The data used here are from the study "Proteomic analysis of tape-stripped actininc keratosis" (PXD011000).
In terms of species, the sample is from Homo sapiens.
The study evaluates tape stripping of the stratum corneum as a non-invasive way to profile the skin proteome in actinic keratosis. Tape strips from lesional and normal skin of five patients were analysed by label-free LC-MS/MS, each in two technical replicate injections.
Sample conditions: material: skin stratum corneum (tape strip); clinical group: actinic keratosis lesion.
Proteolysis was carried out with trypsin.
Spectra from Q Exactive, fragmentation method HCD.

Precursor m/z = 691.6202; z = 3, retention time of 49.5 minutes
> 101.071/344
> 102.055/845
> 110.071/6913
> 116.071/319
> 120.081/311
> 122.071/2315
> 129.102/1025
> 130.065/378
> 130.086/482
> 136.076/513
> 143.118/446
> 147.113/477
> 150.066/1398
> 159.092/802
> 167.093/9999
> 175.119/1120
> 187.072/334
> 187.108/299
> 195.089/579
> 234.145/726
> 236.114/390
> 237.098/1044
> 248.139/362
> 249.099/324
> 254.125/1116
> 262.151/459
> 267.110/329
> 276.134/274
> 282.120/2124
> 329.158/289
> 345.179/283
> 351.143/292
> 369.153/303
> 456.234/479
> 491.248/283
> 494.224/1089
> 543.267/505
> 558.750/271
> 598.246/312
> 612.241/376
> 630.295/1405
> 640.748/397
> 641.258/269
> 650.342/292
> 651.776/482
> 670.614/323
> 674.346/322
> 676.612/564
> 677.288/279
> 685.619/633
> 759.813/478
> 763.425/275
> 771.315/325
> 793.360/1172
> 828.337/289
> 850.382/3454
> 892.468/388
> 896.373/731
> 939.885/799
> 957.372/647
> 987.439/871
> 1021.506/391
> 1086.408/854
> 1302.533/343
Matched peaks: 102.055 Imm-E, 110.071 Imm-H, 136.076 Imm-Y, 159.092 Imm-W, 167.093 a1, 175.119 y1, 187.072 int(EG), 195.089 int(HG), 249.099 int(EH-H2O), 254.125 a2, 262.151 y2, 267.110 int(EH), 282.120 b2, 351.143 b3-H2O, 369.153 b3, 456.234 y4, 494.224 y9^2+, 543.267 y5, 558.750 y10^2+, 612.241 b10^2+, 630.295 y6, 640.748 b11^2+, 651.776 y12^2+, 685.619 precursor-H2O^3+, 759.813 y14^2+, 771.315 b6, 793.360 y7, 828.337 b7, 850.382 y8, 896.373 y16^2+, 939.885 y17^2+, 957.372 b8, 987.439 y9, 1086.408 b9, 1302.533 y12
Top hit: H[Carbamidomethyl]SSWSEGEEHGYSSGHSR
Est. probability: 50%
Runners-up: [Carbamidomethyl]-HSSWSEGEEHGYSSGHSR (confidence 40%)